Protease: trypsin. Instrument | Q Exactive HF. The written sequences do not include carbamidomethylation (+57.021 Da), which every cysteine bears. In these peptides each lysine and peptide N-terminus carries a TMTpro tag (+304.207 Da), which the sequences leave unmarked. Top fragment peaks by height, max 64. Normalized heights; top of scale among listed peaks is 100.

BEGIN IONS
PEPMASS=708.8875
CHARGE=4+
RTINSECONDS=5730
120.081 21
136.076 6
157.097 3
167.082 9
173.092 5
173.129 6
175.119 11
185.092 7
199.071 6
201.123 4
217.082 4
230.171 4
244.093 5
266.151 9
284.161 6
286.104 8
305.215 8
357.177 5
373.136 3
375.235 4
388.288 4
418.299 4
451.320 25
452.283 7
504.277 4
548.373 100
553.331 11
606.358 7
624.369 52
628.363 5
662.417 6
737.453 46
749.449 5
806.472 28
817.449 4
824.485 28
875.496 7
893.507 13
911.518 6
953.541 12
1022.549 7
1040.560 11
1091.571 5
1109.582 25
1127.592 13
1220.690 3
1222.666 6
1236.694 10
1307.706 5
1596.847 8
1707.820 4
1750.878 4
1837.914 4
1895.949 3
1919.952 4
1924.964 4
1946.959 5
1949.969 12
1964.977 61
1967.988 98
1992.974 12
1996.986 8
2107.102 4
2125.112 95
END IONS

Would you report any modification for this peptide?
No, nothing to report.

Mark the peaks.
y1 +K (451.320), y2 +P (548.373), y3 +N (662.417), y4 +S (749.449), y5 +G (806.472), y6 +F (953.541), y9 +PSV (1236.694), b1 +F (452.283), b2 +T (553.331), b3 +A (624.369), b4 +L (737.453), b5 +S (824.485), b6 +S (911.518), b7 +E (1040.560), b8 +S (1127.592), b12 (1596.847), b3-H2O (606.358), b6-H2O (893.507), b7-H2O (1022.549), b8-H2O (1109.582), b9-H2O (1222.666), PS-CO internal (157.097), PS-H2O internal (167.082), TA internal (173.092), LS-CO internal (173.129), PS internal (185.092), SE-H2O internal (199.071), LS internal (201.123), SE internal (217.082), EN internal (244.093), PSV-H2O internal (266.151), PSV internal (284.161), IEN internal (357.177), F immonium (120.081), intact tag (305.215)

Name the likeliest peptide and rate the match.
FTALSSESIENLPSVFGSNPK
Match confidence: 99%